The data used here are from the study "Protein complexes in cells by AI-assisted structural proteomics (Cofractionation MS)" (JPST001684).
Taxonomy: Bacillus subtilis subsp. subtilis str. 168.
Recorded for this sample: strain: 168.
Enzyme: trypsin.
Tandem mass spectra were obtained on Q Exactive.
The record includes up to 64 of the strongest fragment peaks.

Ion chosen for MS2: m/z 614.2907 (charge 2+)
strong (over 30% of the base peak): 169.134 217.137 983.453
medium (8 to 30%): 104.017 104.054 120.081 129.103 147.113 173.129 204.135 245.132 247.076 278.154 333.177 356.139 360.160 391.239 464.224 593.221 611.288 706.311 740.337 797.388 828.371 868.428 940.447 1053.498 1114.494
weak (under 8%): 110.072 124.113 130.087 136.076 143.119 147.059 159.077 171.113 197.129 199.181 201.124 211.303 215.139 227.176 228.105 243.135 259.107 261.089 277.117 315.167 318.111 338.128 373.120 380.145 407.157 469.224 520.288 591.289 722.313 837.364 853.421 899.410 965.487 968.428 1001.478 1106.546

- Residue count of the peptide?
  Number of residues: 11.

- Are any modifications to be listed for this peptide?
  Modifications to report: none.

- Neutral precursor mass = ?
  Result 1226.567 Da; calc: (m/z − 1.00728) × 2.

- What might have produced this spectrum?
  IMDAGGYEIMK (confidence 0.99)

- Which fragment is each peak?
  104.054 imm(M), 129.103 y(1)-H2O, 130.087 y(1)-NH3, 136.076 imm(Y), 147.113 y(1), 215.139 internal EI-CO, 217.137 a(2), 243.135 internal EI, 245.132 b(2), 247.076 internal MD, 278.154 y(2), 318.111 internal MDA, 360.160 b(3), 391.239 y(3), 407.157 internal GGYE, 797.388 y(7), 868.428 y(8), 983.453 y(9), 1114.494 y(10)

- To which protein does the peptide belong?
  3-hexulose-6-phosphate synthase (hxlA, P42405), residues 62 to 72.

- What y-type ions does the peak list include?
  y1, y2, y3, y7, y8, y9 and y10.

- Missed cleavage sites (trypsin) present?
  None were missed.

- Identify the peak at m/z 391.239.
  That's y(3) at m/z 391.239, in other words the last 3 residues (IMK), charge 1+.